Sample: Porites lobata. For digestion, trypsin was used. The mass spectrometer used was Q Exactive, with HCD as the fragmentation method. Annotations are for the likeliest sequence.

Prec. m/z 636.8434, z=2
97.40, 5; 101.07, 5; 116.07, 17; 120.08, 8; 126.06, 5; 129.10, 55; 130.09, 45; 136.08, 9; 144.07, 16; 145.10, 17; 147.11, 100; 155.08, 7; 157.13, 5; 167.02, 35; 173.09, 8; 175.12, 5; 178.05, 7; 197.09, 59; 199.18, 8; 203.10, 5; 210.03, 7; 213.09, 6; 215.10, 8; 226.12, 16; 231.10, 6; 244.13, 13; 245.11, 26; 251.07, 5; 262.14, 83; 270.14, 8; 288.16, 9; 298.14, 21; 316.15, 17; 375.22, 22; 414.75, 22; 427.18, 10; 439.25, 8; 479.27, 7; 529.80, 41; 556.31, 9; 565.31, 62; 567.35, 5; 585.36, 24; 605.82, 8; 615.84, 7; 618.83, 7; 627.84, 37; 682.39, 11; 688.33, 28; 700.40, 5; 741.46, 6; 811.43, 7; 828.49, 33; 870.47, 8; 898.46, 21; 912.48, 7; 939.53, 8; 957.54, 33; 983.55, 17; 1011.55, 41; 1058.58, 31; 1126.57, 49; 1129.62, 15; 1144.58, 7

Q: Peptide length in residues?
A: Residue count: 11.

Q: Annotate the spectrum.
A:
y1+ 147.11
y2+ 262.14
y3+ 375.22
y5+ 585.36
y6+ 741.46
y7+ 828.49
y7++ 414.75
y8+ 957.54
y8++ 479.27
y9+ 1058.58
y9++ 529.80
y10+ 1129.62
y10++ 565.31
b1+ 144.07
b2+ 215.10
b3+ 316.15
b6+ 688.33
b8+ 898.46
b9+ 1011.55
b10+ 1126.57
y1-H2O+ 129.10
y1-NH3+ 130.09
y2-H2O+ 244.13
y2-NH3+ 245.11
y5-H2O+ 567.35
y8-H2O+ 939.53
y10-H2O++ 556.31
b2-H2O+ 197.09
b3-H2O+ 298.14
b4-H2O+ 427.18
a1+ 116.07
a3+ 288.16
a8+ 870.47
a9+ 983.55
prec-H2O++ 627.84
int. AT-CO 145.10
int. AT-H2O 155.08
int. AT 173.09
int. TE-CO 203.10
int. TE-H2O 213.09
int. TE 231.10
int. PLLD 439.25

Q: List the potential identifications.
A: {"(ac)-TATESRPLLDK": "high"}

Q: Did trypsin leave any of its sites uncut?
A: There are none.

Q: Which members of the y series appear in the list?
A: y1, y2, y3, y5, y6, y7, y8, y9 and y10.

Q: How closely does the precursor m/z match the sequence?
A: Theoretical m/z = 636.8433, thus error = +0.1 ppm.